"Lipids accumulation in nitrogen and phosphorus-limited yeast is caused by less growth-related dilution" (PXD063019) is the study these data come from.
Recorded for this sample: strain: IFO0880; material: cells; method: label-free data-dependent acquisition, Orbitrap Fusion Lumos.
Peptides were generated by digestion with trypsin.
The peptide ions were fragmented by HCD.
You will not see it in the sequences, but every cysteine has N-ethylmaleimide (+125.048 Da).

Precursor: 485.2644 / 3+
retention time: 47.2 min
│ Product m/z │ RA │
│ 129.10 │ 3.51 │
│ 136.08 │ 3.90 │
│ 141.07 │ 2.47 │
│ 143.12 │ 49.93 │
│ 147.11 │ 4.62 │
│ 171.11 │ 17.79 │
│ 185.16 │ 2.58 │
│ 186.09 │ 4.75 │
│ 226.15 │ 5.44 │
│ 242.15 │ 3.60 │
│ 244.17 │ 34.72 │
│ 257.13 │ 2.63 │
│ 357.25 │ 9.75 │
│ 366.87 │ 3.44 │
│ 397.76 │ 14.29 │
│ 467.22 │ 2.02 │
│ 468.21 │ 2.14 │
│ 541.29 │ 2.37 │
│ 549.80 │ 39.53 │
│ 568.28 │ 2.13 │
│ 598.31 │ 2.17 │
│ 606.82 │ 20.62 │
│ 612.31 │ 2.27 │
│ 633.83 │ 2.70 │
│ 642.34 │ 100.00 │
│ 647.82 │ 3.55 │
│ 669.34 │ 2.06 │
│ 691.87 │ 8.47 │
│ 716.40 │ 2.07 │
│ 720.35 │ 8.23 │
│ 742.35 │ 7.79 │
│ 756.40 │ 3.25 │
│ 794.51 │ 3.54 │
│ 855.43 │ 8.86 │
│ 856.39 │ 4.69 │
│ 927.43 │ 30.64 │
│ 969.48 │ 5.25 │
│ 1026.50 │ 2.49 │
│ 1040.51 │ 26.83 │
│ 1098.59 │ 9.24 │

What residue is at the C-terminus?
Lysine (K).

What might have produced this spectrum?
AVANPERPFDIPK (confidence 99%)

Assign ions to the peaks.
y1-H2O: 129.10
a2: 143.12
y1: 147.11
b2: 171.11
int(AN): 186.09
y2-H2O: 226.15
b3: 242.15
y2: 244.17
y3: 357.25
y9-NH3++: 541.29
y9++: 549.80
y10-NH3++: 598.31
y10++: 606.82
y11-NH3++: 633.83
y11++: 642.34
y12++: 691.87
y6: 716.40
int(PERPFD): 742.35
y9: 1098.59

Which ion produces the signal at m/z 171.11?
The ion at m/z 171.11 is b2, corresponding to the first 2 residues (AV), charge 1+.

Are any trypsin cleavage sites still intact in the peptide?
Missed sites: 0.